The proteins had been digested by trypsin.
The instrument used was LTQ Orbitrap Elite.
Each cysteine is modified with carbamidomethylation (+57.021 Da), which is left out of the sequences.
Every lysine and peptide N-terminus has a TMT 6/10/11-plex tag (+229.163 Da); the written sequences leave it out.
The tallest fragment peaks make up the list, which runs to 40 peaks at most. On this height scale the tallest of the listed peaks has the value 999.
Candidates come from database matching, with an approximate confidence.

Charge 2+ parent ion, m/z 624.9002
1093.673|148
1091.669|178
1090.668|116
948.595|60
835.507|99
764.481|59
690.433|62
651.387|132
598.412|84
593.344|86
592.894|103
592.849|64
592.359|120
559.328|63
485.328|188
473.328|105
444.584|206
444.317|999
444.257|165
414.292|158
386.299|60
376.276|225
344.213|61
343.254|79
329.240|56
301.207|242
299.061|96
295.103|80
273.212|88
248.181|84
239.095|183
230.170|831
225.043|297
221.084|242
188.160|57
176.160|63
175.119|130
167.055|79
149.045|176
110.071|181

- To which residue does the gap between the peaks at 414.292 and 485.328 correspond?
  Observed 71.036, residue mass 71.037, matched to alanine (A).

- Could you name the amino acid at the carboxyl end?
  K, lysine.

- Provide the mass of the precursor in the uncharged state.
  1247.786 Da, found by subtracting 1.00728 from the m/z and multiplying the difference by 2.

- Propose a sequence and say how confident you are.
  #1 ALAISSTK: secure

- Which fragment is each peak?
  230.170: intact tag, 301.207: b(1)+, 376.276: y(1)+, 485.328: b(3)+, 414.292: b(2)+, 651.387: y(4)+, 835.507: y(6)+, 273.212: a(1)+, 598.412: b(4)+, 386.299: a(2)+, 948.595: y(7)+

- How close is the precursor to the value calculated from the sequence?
  The m/z calculates to 624.9000, so the error is +0.3 ppm.

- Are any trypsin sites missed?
  No missed sites.